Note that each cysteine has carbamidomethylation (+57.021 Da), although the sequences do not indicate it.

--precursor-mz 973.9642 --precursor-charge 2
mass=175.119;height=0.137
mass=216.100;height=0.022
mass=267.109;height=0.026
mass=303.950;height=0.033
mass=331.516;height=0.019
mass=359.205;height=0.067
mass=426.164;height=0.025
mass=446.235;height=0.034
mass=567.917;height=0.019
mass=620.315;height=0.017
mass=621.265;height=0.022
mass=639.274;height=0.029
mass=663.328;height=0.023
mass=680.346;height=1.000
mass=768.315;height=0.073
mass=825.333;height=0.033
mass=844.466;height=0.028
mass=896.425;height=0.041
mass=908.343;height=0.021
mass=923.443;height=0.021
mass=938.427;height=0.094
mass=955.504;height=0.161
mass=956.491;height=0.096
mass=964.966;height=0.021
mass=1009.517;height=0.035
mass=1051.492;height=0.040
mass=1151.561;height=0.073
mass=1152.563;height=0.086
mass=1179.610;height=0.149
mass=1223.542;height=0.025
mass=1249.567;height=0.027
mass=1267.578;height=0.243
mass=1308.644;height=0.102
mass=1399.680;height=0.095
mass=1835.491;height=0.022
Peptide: TPESSHEGLITDPHSPSR
ID confidence: firm
Elemental formula: C81H127N25O31
Monoisotopic mass: 1945.9130 Da
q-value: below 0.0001
Protein's organism: Homo sapiens
Order not fixed by the main ion series: P2-H6, P13-H14, P16-S17
Peak assignments:
175.12: y1
359.21: y3
446.24: y4
680.35: y6
896.43: y8
1009.52: y9
1179.61: y11
1308.64: y12
923.44: y17++
639.27: b6
768.32: b7
825.33: b8
938.43: b9
1051.49: b10
1152.56: b11
1267.58: b12
663.33: y6-NH3
621.27: b6-H2O
1249.57: b12-H2O
964.97: prec-H2O++
267.11: int. HE

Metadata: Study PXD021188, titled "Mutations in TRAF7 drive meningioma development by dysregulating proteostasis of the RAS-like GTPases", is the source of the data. This one is from Homo sapiens. Recorded for this sample: material: primary meningeal cells; extract: tryptic digest, total proteome. Cleavage enzyme: trypsin. Acquisition instrument: Q Exactive HF.